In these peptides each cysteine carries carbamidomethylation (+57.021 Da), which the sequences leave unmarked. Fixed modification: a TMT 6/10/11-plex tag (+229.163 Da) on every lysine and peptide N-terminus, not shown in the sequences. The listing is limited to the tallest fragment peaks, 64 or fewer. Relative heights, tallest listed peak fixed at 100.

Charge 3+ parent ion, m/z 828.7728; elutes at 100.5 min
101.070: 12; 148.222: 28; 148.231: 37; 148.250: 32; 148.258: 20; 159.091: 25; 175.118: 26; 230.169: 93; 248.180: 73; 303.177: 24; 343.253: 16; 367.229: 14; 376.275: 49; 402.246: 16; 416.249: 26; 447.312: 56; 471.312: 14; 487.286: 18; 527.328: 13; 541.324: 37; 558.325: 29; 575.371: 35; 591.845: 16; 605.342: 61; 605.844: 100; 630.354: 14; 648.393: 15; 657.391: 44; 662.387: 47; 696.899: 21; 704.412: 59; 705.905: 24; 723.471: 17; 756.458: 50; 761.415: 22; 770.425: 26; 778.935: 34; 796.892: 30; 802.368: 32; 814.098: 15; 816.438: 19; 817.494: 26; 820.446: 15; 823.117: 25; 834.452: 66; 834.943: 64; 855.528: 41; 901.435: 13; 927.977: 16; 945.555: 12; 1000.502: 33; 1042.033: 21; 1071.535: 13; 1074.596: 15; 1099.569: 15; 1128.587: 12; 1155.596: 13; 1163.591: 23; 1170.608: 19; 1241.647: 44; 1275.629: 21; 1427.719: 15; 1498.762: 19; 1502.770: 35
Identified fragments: imm(Q) = 101.070, imm(W) = 159.091, y1 = 175.118, whole tag = 230.169, y2 = 303.177, b1 = 343.253, y3 = 402.246, b2 = 471.312, b9(2+) = 605.342, y5 = 630.354, b4-NH3 = 723.471, y6 = 816.438, b13(2+) = 834.943, b14(2+) = 927.977, b16(2+) = 1042.033, y18(2+) = 1071.535, b18(2+) = 1155.596, y10 = 1275.629
Top candidate: LQIRPAEGDTETQWVEVQR [probable]
Modifications: only the fixed ones
Chemical formula: C105[13C]4H175N30[15N]O35
Source protein: D-aminoacyl-tRNA deacylase (DTD2, A0ABI7ZEC3)
Residues: 22-40
Observed mass: 2483.297 Da
Residues whose order the peaks leave open: I3-D9, T10-Q13, V15-E16

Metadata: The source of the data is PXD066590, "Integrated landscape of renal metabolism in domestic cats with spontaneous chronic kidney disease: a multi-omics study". The sample was prepared from Felis catus. Conditions of this sample: material: kidney cortex. Digestion: trypsin. Instrument = Orbitrap Fusion Lumos.